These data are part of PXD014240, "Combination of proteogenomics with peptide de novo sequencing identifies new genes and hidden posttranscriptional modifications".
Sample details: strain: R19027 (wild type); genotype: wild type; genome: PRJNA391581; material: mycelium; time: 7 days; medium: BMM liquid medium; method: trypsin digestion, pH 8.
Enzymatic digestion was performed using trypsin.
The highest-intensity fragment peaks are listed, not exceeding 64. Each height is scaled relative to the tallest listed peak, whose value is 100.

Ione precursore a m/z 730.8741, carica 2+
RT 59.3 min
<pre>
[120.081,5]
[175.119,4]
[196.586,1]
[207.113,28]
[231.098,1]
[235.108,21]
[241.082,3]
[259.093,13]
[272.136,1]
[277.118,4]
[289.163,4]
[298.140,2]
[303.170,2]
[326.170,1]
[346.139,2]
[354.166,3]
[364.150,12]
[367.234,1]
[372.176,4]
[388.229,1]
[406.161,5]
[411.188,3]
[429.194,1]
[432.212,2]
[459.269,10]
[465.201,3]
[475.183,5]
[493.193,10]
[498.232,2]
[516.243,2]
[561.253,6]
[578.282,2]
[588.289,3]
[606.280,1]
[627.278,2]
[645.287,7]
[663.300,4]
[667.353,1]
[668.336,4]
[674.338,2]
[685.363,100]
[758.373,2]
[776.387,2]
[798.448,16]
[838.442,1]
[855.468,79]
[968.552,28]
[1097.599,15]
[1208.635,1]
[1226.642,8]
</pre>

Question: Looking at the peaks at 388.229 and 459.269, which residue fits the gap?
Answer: The residue mass of alanine (A) is 71.037, which matches the gap of 71.040.

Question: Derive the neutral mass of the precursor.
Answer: The expression (m/z − 1.00728) × 2 evaluates to 1459.734 Da.

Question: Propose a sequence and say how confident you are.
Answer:
- SFEELGLPEAVNR (high, 99%)

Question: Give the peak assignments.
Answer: 685.363 (y6), 855.468 (y8), 207.113 (a2), 968.552 (y9), 235.108 (b2), 798.448 (y7), 1097.599 (y10), 259.093 (int. EE), 364.150 (b3), 459.269 (y4), 493.193 (b4), 1226.642 (y11), 645.287 (b6-H2O), 120.081 (imm F), 406.161 (int. FEE), 475.183 (b4-H2O), 289.163 (y2), 668.336 (y6-NH3), 277.118 (int. FE), 175.119 (y1), 372.176 (int. EEL), 663.300 (b6), 354.166 (int. EEL-H2O), 241.082 (int. EE-H2O), 465.201 (a4), 346.139 (b3-H2O), 758.373 (b7-H2O), 578.282 (a5), 298.140 (int. PEA), 776.387 (b7), 388.229 (y3), 838.442 (y8-NH3), 667.353 (y6-H2O), 1208.635 (y11-H2O), 606.280 (b5), 272.136 (y2-NH3), 231.098 (int. EE-CO)

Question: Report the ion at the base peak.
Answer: m/z 685.363 is y6: the last 6 residues (PEAVNR), charge 1+.

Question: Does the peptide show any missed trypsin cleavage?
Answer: Missed cleavages: none.

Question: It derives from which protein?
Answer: RNA helicase (SMACR_03227, A0A8S8ZZ79), residues 75 to 87.

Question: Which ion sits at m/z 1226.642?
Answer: Peak m/z 1226.642 -> y11: the last 11 residues (EELGLPEAVNR), charge 1+.